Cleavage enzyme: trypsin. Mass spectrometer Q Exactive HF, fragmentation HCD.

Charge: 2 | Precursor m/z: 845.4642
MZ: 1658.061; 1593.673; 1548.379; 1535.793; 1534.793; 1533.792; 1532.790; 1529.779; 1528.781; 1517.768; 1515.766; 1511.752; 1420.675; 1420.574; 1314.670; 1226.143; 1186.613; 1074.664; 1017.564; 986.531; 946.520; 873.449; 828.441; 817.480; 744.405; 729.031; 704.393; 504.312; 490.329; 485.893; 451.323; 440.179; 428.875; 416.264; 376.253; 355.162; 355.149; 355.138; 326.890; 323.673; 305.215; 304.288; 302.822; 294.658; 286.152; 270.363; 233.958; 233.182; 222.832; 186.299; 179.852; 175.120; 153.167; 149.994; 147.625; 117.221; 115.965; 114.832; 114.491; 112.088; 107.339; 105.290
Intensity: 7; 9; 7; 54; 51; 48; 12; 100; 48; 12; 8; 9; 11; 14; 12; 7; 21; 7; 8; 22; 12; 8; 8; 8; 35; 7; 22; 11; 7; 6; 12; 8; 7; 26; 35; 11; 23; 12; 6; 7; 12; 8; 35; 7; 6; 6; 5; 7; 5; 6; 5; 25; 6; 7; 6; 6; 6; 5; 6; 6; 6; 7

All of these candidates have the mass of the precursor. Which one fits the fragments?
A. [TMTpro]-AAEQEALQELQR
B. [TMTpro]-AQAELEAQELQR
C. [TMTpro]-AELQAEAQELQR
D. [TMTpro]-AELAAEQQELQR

Select B ([TMTpro]-AQAELEAQELQR).

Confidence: 99%
Fragment ions: 175.120 y1 +R; 416.264 y3 +LQ; 744.405 y6 +AQE; 873.449 y7 +E; 986.531 y8 +L; 1186.613 y10 +AE; 1314.670 y11 +Q; 376.253 b1 +[TMTpro]-A; 504.312 b2 +Q; 704.393 b4 +AE; 817.480 b5 +L; 946.520 b6 +E; 1017.564 b7 +A; 286.152 y2-NH3; 112.088 Imm-R-NH3; 305.215 tag ion